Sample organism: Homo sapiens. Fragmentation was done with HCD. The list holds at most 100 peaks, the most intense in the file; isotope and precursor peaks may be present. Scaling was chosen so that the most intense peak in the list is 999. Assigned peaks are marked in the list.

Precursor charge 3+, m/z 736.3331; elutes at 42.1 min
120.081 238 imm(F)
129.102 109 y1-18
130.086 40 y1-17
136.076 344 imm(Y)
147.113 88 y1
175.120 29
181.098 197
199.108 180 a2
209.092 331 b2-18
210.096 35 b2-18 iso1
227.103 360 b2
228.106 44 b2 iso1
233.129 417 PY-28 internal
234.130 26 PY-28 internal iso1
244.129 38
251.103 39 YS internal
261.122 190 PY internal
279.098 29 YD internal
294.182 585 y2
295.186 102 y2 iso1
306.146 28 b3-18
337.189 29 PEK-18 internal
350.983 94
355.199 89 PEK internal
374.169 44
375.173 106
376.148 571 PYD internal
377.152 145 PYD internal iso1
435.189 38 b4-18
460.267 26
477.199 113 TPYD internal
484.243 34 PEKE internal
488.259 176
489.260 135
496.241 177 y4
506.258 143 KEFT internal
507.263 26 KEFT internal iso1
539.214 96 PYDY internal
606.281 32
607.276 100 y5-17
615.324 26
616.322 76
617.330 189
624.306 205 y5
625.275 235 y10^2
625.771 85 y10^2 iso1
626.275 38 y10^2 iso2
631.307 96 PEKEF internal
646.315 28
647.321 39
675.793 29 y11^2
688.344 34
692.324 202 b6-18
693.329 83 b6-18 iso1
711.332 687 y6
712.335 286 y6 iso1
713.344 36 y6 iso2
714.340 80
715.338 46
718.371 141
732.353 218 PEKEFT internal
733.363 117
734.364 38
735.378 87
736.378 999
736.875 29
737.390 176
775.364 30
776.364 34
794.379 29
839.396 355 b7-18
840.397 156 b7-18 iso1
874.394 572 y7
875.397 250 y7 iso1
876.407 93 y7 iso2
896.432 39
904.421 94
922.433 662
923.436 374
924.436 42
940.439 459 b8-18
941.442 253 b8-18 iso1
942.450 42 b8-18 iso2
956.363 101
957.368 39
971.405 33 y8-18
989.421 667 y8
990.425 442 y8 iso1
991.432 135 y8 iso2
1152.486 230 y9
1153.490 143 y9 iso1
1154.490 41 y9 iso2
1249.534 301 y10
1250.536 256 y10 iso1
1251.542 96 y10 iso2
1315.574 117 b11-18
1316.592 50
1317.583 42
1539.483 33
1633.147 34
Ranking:
1. EPPEKEFTPYDYSQSDFK 0.99
Elemental formula: C101H139N21O35 | Monoisotopic mass: 2205.9742 Da | Precursor mass error: +1.5 ppm | Explained intensity: 72% | Cleavages seen: 11 of 17 | Organism: Homo sapiens